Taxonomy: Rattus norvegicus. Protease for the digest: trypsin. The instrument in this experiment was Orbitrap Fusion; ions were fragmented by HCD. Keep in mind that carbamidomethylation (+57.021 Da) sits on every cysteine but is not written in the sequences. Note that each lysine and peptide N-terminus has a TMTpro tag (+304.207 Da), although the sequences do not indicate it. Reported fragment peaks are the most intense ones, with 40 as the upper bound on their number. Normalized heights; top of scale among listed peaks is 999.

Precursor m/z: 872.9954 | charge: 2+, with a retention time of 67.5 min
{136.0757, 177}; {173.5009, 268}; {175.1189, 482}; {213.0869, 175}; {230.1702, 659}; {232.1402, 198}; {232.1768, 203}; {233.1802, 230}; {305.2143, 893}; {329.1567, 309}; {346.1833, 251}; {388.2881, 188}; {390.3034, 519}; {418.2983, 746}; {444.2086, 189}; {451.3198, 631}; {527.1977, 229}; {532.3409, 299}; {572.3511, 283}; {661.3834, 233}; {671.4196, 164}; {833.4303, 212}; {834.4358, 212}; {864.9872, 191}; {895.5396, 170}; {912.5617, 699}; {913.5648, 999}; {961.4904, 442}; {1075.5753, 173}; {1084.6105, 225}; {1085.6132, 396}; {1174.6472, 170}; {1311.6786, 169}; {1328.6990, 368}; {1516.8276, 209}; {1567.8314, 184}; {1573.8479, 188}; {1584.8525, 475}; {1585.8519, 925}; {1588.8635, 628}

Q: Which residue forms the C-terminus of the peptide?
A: R, that is, arginine.

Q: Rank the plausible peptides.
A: {"LNEGDQIVLINGR": 0.99}

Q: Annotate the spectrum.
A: [(175.12, "y1+"), (232.14, "y2+"), (305.21, "cleaved tag"), (329.16, "y3-NH3+"), (346.18, "y3+"), (390.30, "a1+"), (418.30, "b1+"), (532.34, "b2+"), (572.35, "y5+"), (661.38, "b3+"), (671.42, "y6+"), (833.43, "b5+"), (834.44, "b5+ M+1"), (895.54, "y8-NH3+"), (912.56, "y8+"), (961.49, "b6+"), (1084.61, "y10+")]

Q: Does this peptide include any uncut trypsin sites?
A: Zero.

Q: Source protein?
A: protein-tyrosine-phosphatase (Ptpn3, A0ABK0L0K4), residues 676 to 688.

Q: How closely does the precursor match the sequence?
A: A theoretical m/z of 872.9975 puts the error at -2.4 ppm.